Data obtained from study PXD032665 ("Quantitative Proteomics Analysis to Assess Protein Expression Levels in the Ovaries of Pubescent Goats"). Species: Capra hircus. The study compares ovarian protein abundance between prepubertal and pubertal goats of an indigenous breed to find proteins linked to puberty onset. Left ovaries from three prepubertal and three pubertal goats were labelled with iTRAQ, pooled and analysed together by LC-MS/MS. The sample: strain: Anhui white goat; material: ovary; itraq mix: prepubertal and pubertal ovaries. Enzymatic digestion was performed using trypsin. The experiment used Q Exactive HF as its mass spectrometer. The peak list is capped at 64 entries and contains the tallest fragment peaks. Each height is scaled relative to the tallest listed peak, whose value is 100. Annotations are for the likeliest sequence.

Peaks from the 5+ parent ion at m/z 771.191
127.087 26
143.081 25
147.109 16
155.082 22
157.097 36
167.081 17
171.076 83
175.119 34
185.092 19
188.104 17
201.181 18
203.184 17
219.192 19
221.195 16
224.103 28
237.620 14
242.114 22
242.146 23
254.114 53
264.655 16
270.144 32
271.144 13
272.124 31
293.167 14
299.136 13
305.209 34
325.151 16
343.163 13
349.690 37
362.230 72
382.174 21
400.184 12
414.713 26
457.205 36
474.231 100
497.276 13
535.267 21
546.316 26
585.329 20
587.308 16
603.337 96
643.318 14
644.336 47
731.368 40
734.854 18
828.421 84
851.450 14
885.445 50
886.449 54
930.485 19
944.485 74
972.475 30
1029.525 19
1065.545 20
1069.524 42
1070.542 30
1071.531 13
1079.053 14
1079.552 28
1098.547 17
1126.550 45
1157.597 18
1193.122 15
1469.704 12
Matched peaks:
175.119 y1 +R
474.231 y4 +P[+15.9949]GE
237.620 y4^2+
587.308 y5 +L
644.336 y6 +G
731.368 y7 +S
828.421 y8 +P
414.713 y8^2+
885.445 y9 +G
972.475 y10 +S
1069.524 y11 +P
535.267 y11^2+
1126.550 y12 +G
734.854 y16^2+
362.230 b1 +[+304.2054]-G
546.316 b3 +PS
603.337 b4 +G
886.449 b7 +P[+15.9949]P[+15.9949]G
1098.547 b9 +PD
851.450 b12^2+ +GNK[+304.2054]
944.485 b14^2+ +GE
1029.525 b16^2+ +P[+15.9949]G
1079.053 b17^2+ +V
457.205 y4-NH3
585.329 b4-H2O
1070.542 b17-NH3^2+
127.087 internal GP-CO
143.081 internal GP[+15.9949]-CO
155.082 internal GP
157.097 internal GV
167.081 internal PS-H2O
171.076 internal GP[+15.9949]
185.092 internal PS
224.103 internal PSG-H2O
242.114 internal PSG
254.114 internal P[+15.9949]GT-H2O
270.144 internal P[+15.9949]GV
272.124 internal P[+15.9949]GT
299.136 internal GAP[+15.9949]G
343.163 internal AP[+15.9949]GT
400.184 internal P[+15.9949]GTAG
1079.552 b17^2+ isotope
Best match: [+304.2054]-GPSGP[+15.9949]P[+15.9949]GPDGNK[+304.2054]GEP[+15.9949]GVVGAP[+15.9949]GTAGPSGPSGLP[+15.9949]GER (prob. 70%)
Measured neutral mass: 3850.919 Da